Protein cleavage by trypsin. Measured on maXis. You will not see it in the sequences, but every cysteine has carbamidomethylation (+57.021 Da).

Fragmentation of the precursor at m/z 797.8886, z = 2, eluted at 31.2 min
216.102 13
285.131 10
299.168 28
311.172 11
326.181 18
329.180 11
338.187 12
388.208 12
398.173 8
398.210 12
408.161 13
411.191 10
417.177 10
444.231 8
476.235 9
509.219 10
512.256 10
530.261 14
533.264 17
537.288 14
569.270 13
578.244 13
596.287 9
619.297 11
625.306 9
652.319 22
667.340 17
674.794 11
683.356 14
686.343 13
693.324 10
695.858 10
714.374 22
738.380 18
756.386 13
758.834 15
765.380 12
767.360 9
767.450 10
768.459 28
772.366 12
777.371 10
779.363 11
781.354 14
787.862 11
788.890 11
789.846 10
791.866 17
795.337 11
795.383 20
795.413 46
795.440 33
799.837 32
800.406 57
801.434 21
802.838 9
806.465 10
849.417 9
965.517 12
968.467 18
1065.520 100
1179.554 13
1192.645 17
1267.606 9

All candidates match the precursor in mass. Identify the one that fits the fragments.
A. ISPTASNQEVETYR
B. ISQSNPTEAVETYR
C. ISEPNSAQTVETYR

The answer is B. Series b and y, matched ions: 2 for A, 9 for B and 2 for C.

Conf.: 99%
Peaks accounted for: 338.187 -> y2+, 667.340 -> y5+, 738.380 -> y6+, 968.467 -> y8+, 1065.520 -> y9+, 533.264 -> y9++, 1179.554 -> y10+, 329.180 -> b3+, 530.261 -> b5+, 849.417 -> y7-H2O+, 311.172 -> b3-H2O+, 398.210 -> b4-H2O+, 512.256 -> b5-H2O+, 788.890 -> parent-H2O++